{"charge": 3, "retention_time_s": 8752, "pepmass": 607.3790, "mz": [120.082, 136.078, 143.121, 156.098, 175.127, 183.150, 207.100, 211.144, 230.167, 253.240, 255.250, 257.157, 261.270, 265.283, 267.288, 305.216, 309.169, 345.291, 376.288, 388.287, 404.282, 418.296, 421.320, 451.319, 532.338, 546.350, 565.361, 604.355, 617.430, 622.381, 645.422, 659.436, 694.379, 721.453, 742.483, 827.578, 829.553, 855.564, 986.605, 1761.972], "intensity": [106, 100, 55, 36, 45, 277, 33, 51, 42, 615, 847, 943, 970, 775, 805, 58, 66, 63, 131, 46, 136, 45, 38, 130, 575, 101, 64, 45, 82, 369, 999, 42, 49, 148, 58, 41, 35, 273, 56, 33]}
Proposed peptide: (tmtpro)-VQIPIMLVGNK(tmtpro) 0.99
Modified residues: a TMTpro tag on the N-terminus and a TMTpro tag on K11
Chemical formula: C71[13C]14H148N16[15N]4O20S
Calculated monoisotopic mass: 1819.1251 Da
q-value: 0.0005
Residues the ladder does not order: none
Peak identities: b_3 at 645.42, b_2 at 532.34, y_3 at 622.38, b_5 at 855.56, y_4 at 721.45, b_1 at 404.28, a_1 at 376.29, y_1 at 451.32, a_3 at 617.43, y_2 at 565.36, cleaved tag at 305.22, b_4 at 742.48, b_6 at 986.61

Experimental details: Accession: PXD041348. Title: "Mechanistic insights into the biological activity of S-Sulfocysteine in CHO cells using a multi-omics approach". The sample was sourced from Cricetulus griseus. Conditions of this sample: run type: fraction series; strain: CHO-K1 GS; material: cells; extract: tryptic peptides, high pH reversed-phase fraction; fraction: fraction 4. The protease used was trypsin. Mass spectrometer used: timsTOF Pro.